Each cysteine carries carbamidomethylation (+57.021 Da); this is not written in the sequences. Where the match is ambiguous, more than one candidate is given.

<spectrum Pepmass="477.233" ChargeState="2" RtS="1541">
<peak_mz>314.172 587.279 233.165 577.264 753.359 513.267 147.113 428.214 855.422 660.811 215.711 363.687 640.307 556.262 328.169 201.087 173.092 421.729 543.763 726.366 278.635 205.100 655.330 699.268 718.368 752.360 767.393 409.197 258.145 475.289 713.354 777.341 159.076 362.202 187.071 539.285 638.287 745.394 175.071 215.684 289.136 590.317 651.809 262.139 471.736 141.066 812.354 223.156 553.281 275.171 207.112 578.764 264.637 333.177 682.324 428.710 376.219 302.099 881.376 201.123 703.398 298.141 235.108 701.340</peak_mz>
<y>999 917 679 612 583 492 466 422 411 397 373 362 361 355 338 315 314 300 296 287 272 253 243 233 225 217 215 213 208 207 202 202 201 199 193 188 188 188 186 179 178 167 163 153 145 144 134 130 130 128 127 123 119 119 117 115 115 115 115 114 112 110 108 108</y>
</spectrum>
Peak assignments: y1 +K 147.113, y3 +AG 275.171, y4 +T 376.219, y5 +Y 539.285, y7 +DI 767.393, b2 +GE 187.071, b3 +D 302.099, y3-NH3 258.145, a2 159.076
First choice: GEDIYTAGK (high)
Mods: none | Formula: C41H64N10O16 | Calculated mass: 952.4502 Da | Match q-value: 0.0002 | Taxon: Bos taurus | Precursor neutral mass: 952.451 Da

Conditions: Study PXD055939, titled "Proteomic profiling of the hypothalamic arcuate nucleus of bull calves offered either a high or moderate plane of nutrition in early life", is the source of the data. organism=Bos taurus. Sample details: material: hypothalamic arcuate nucleus. Proteolysis was carried out with trypsin. Fragmentation: HCD; instrument: Q Exactive HF.